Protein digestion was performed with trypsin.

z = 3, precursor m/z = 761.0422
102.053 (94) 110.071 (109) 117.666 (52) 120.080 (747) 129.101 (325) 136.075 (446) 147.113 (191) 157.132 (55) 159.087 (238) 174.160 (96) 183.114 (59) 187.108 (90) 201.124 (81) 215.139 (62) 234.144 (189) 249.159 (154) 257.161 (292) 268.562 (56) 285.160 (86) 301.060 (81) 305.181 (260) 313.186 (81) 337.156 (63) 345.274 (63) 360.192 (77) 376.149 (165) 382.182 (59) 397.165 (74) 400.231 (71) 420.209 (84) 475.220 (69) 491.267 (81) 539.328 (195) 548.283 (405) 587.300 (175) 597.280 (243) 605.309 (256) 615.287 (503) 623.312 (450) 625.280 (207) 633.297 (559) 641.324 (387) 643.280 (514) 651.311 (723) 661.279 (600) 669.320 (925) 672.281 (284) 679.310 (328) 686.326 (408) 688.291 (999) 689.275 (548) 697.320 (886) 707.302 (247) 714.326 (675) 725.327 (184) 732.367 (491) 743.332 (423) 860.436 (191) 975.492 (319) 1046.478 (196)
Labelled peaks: 147.113 is y1 +K; 234.144 is y2 +S; 305.181 is y3 +A; 491.267 is y4 +W; 548.283 is y5 +G; 975.492 is y9; 376.149 is b3 +DPY; 475.220 is b4 +V; 633.297 is b6 +TG; 732.367 is b7 +V; 1046.478 is b10 +QEG; 129.101 is y1-H2O; 615.287 is b6-H2O; 313.186 is internal QAI; 360.192 is internal PYV; 120.080 is imm F; 136.075 is imm Y
Potential peptides:
1. DPYVTGVQEGFLDQAIGWASK (confident, 99%)
PTMs: none; Elemental formula: C104H153N25O33; Monoisotopic mass: 2280.1063 Da; Precursor mass error: -0.7 ppm; Share of listed intensity explained: 30%; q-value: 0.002; Neutral mass: 2280.105 Da; Specificity: one end was not made by the enzyme